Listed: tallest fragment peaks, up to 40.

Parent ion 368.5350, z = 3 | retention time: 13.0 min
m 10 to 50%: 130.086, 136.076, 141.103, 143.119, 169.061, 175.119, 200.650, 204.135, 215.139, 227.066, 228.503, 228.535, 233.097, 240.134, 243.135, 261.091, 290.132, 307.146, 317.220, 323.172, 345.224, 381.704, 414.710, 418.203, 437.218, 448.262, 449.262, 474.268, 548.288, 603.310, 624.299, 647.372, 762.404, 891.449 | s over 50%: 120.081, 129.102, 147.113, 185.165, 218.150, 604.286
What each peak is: 147.113 (y1); 647.372 (y5); 762.404 (y6); 381.704 (y6^2); 891.449 (y7); 129.102 (y1-H2O); 130.086 (y1-NH3); 437.218 (y7-H2O^2); 185.165 (a2)
Peptide: VLEDSDLK[Carbamidomethyl]K
Conf.: tentative, 50%
Could also be: VLEDSD[Carbamidomethyl]LKK [doubtful, 25%]
Localization is not certain.
Observed mass: 1102.583 Da

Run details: Source organism: Homo sapiens. Conditions of this sample: strain: A549; material: cells. The peptides come from proteins digested with trypsin. Measured on Orbitrap Exploris 480 (HCD).